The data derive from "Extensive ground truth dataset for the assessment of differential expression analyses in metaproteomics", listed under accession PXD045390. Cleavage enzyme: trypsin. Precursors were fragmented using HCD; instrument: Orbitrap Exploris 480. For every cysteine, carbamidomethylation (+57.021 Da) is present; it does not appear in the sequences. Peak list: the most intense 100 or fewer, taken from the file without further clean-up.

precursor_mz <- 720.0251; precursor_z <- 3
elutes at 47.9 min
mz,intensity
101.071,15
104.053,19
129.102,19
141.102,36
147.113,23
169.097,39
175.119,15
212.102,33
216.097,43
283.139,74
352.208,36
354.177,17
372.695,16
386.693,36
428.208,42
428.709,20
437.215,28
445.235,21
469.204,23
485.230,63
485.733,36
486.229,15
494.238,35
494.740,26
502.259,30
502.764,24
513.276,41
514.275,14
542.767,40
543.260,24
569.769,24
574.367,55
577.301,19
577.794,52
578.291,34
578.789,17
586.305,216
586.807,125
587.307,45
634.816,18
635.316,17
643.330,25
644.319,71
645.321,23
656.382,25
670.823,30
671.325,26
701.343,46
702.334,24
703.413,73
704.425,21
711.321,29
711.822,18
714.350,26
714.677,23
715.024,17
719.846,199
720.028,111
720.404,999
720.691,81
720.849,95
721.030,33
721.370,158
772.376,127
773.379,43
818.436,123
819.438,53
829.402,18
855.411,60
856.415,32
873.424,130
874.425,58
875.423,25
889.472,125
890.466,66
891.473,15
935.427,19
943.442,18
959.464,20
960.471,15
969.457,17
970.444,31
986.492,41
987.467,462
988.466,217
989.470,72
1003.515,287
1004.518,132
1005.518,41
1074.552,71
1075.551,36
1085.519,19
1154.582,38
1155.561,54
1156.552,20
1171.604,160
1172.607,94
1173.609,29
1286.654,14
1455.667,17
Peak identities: 147.113 (y1+ +K); 574.367 (y5+); 703.413 (y6+ +E); 352.208 (y6++); 818.436 (y7+ +D); 889.472 (y8+ +A); 445.235 (y8++); 1003.515 (y9+ +N); 502.259 (y9++); 1074.552 (y10+ +A); 1171.604 (y11+ +P); 586.305 (y11++); 643.330 (y12++ +N); 513.276 (b4+); 644.319 (b5+ +M); 701.343 (b6+ +G); 772.376 (b7+ +A); 386.693 (b7++); 873.424 (b8+ +T); 437.215 (b8++); 987.467 (b9+ +N); 494.238 (b9++); 542.767 (b10++ +P); 1155.561 (b11+ +A); 670.823 (b13++ +NA); 1455.667 (b14+ +D); 129.102 (y1-H2O+); 986.492 (y9-NH3+); 1154.582 (y11-NH3+); 577.301 (y11-H2O++); 577.794 (y11-NH3++); 634.816 (y12-NH3++); 855.411 (b8-H2O+); 428.208 (b8-H2O++); 969.457 (b9-H2O+); 970.444 (b9-NH3+); 485.230 (b9-H2O++); 569.769 (b11-NH3++); 714.350 (p-NH3+++); 720.028 (p+++); 141.102 (int. PA-CO); 169.097 (int. PA); 212.102 (int. NP); 216.097 (int. TN); 283.139 (int. NPA); 354.177 (int. PANA); 469.204 (int. PANAD); 104.053 (imm. M); 428.709 (b8-H2O++ isotope); 485.733 (b9-H2O++ isotope); 494.740 (b9++ isotope); 502.764 (y9++ isotope); 514.275 (b4+ isotope); 578.291 (y11-NH3++ isotope); 578.789 (y11-NH3++ 2nd isotope); 586.807 (y11++ isotope); 587.307 (y11++ 2nd isotope); 635.316 (y12-NH3++ isotope); 645.321 (b5+ isotope); 671.325 (b13++ isotope); 773.379 (b7+ isotope); 819.438 (y7+ isotope); 856.415 (b8-H2O+ isotope); 874.425 (b8+ isotope); 875.423 (b8+ 2nd isotope); 988.466 (b9+ isotope); 989.470 (b9+ 2nd isotope); 1004.518 (y9+ isotope); 1005.518 (y9+ 2nd isotope); 1075.551 (y10+ isotope); 1172.607 (y11+ isotope); 1173.609 (y11+ 2nd isotope)
Proposed peptide: NREIMGATNPANADEGTIRK
Confidence in the match: fairly confident, 95%
Modified residues: none | Molecular formula: C87H148N30O32S | Monoisotopic mass: 2157.0597 Da | Explained intensity: 69% | Bond coverage: 13 of 19 | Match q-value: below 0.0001 | Precursor neutral mass: 2157.053 Da | Order not shown by the fragments: N1-I4, G16-R19